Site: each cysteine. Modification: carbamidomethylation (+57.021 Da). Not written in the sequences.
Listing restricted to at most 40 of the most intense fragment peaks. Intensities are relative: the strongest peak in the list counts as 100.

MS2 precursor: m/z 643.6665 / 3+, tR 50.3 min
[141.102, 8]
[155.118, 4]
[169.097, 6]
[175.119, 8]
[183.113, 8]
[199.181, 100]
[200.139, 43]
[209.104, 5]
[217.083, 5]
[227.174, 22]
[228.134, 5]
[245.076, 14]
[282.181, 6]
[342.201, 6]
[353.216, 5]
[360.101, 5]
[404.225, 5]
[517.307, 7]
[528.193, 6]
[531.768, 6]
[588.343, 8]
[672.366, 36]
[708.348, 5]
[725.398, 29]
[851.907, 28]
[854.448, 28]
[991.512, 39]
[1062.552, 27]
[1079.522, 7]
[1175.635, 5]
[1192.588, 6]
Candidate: LIDEDPALAHEHALAASR (99%)
PTMs: none; Formula: C83H133N25O28; Theoretical neutral mass: 1927.9752 Da; Precursor mass error: +1.3 ppm; Matched intensity: 83%; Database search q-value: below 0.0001; Observed mass: 1927.978 Da
Assignments:
141.102  internal-PA-CO
169.097  internal-PA
175.119  y1
199.181  a2
209.104  internal-AH
217.083  internal-DE-CO
227.174  b2
245.076  internal-DE
282.181  internal-PAL
342.201  b3
353.216  internal-PALA
360.101  internal-DED
404.225  y4
517.307  y5
531.768  y10²⁺
588.343  y6
672.366  y13²⁺
725.398  y7
851.907  y16²⁺
854.448  y8
991.512  y9
1062.552  y10
1175.635  y11

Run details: Species: Microbacterium sp. Recorded for this sample: strain: Viu2A. The proteins had been digested by trypsin. Mass spectrometer: Q Exactive HF.